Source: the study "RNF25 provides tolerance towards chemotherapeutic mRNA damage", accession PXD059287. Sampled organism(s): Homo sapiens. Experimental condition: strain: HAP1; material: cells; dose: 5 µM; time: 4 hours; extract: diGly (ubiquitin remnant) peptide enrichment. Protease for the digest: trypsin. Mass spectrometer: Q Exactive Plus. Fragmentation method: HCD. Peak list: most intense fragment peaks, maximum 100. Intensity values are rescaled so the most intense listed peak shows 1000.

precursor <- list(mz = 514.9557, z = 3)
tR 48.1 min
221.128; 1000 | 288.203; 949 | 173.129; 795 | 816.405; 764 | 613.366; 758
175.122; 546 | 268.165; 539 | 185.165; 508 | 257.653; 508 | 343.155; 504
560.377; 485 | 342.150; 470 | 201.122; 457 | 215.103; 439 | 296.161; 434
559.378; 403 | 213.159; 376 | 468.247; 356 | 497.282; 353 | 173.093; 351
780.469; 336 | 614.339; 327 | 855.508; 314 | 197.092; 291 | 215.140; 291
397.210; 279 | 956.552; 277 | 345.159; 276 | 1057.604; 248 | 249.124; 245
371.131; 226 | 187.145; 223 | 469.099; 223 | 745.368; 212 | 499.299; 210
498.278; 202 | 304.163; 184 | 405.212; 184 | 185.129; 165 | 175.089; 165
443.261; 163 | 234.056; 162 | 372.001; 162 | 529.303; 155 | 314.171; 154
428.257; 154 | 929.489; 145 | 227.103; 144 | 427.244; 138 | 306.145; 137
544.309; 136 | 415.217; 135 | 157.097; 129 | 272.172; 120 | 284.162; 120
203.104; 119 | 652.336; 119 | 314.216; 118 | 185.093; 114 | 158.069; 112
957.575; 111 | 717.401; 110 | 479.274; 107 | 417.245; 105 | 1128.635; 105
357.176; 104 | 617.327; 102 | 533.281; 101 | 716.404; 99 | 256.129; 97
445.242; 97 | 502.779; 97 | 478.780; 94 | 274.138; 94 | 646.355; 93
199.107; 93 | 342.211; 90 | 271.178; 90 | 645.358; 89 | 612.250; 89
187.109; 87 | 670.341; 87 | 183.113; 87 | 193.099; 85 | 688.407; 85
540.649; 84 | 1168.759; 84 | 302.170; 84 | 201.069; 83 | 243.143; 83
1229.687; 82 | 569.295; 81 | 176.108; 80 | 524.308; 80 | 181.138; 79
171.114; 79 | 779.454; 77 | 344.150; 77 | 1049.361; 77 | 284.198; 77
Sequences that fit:
1. (+42.01)-ATVTATTK(+114.04)VPEIR (99%)
Calculated mass: 1541.8413 Da
Interpreted peaks:
  175.122 y1
  288.203 y2
  417.245 y3
  257.653 y4²⁺
  613.366 y5
  855.508 y6
  428.257 y6²⁺
  956.552 y7
  478.780 y7²⁺
  1057.604 y8
  529.303 y8²⁺
  1128.635 y9
  1229.687 y10
  215.103 b2
  314.171 b3
  415.217 b4
  271.178 y2-NH3
  197.092 b2-H2O
  296.161 b3-H2O
  397.210 b4-H2O
  468.247 b5-H2O
  569.295 b6-H2O
  670.341 b7-H2O
  187.109 a2
  256.129 int(TAT-H2O)
  274.138 int(TAT)
  284.162 int(TVT-H2O)
  302.170 int(TVT)
  443.261 int(TK(+114.04)V)
  445.242 int(TTK(+114.04))
  544.309 int(TTK(+114.04)V)